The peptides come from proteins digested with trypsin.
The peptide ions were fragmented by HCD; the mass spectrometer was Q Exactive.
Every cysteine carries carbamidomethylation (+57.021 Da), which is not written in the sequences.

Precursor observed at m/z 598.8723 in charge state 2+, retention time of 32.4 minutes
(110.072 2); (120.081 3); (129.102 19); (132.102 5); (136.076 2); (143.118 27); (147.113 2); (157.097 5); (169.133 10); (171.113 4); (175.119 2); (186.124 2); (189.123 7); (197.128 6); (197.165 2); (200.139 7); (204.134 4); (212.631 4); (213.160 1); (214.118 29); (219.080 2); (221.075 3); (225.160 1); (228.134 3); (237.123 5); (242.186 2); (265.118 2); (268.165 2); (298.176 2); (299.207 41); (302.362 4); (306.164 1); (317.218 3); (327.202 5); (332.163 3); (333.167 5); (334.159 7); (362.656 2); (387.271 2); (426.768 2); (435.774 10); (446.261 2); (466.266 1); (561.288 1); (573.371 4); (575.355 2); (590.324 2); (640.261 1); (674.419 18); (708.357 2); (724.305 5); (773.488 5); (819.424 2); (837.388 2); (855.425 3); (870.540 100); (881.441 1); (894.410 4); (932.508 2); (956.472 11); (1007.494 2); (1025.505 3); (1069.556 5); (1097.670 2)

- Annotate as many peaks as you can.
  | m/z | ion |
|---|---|
| 175.119 | y1 |
| 387.271 | y3 |
| 573.371 | y5 |
| 674.419 | y6 |
| 773.488 | y7 |
| 870.540 | y8 |
| 435.774 | y8²⁺ |
| 1097.670 | y11 |
| 157.097 | b2 |
| 214.118 | b3 |
| 327.202 | b4 |
| 426.768 | y8-H2O²⁺ |
| 129.102 | a2 |
| 186.124 | a3 |
| 299.207 | a4 |
| 143.118 | int(GI-CO) |
| 169.133 | int(PV-CO) |
| 171.113 | int(GI) |
| 197.128 | int(PV) |
| 213.160 | int(VI) |
| 228.134 | int(GGI) |
| 268.165 | int(GIP) |
| 298.176 | int(PVT) |

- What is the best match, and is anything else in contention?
  VGGIPVTSVIVR
Match probability: 99%

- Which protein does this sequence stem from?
  SulP family inorganic anion transporter (O6C86_09865, A0AAP3MBR8), residues 320 to 331; number of other genes with the same peptide: 5.

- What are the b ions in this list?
  b2, b3 and b4.